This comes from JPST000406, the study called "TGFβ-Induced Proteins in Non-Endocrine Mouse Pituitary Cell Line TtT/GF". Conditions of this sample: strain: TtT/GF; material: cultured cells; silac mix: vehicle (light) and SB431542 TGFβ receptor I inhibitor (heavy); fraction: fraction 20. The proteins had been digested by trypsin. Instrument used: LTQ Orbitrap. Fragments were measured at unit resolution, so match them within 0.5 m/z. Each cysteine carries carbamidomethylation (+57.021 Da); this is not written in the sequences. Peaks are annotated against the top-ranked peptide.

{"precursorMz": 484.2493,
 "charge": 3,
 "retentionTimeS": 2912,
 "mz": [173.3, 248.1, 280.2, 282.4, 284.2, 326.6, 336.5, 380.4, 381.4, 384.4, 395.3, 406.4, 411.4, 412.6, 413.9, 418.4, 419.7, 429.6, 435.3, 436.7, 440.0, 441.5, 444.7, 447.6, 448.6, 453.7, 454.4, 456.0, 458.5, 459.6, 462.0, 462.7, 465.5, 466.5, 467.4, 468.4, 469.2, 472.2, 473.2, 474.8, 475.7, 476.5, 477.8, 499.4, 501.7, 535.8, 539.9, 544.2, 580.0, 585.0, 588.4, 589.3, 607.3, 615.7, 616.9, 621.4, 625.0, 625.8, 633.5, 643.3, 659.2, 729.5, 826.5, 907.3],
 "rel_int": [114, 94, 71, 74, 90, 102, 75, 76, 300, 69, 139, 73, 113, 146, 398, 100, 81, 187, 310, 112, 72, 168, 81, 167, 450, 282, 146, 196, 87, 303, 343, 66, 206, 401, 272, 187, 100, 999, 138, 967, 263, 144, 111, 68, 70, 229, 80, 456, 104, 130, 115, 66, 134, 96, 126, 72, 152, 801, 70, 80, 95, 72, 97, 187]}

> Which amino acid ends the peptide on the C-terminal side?
Arginine, R.

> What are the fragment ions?
- y4, 544.2
- y6^2 +GA, 336.5
- y7 +G, 729.5
- y8 +P, 826.5
- y8^2, 413.9
- y12^2, 625.8
- b10, 907.3
- b10^2, 454.4
- b12^2 +YV, 585.0
- y3 or b8-H2O^2, 381.4

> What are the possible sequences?
1. SLYSSSPGGAYVTR(+6)	almost certain

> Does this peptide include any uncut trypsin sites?
Count: 0.

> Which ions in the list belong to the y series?
y4, y6, y7, y8 and y12.

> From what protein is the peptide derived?
Vimentin (Vim, P20152), residues 51 to 64.

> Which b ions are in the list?
b10 and b12.